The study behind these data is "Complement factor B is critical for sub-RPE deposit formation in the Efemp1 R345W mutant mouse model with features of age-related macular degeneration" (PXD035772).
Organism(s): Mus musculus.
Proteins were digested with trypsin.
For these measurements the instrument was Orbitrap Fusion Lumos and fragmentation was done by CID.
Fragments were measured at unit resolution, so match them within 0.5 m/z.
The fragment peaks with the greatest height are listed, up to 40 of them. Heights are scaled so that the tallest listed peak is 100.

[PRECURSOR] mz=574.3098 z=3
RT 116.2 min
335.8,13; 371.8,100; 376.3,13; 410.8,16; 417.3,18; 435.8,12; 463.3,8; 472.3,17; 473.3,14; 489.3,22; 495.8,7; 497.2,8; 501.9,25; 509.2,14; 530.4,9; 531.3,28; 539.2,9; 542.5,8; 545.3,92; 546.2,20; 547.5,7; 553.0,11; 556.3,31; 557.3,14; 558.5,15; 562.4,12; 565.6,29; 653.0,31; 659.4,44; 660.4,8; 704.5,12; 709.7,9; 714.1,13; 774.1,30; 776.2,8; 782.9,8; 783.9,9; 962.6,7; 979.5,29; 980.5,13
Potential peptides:
* (tmt)-RQIDQFASEIER, 0.99
Elemental formula: C71[13C]4H122N21[15N]O24
Monoisotopic mass: 1719.9107 Da
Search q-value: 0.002
Measured neutral mass: 1719.908 Da
Peak annotations: b4++ at 371.8, b7++ at 545.3, y11-H2O++ at 659.4, b9++ at 653.0, b11++ at 774.1, y8 at 979.5, y3 at 417.3, b6++ at 509.2, y8 13C at 980.5, y6 at 704.5, b5++ at 435.8, b10++ at 709.7, y8-NH3 at 962.6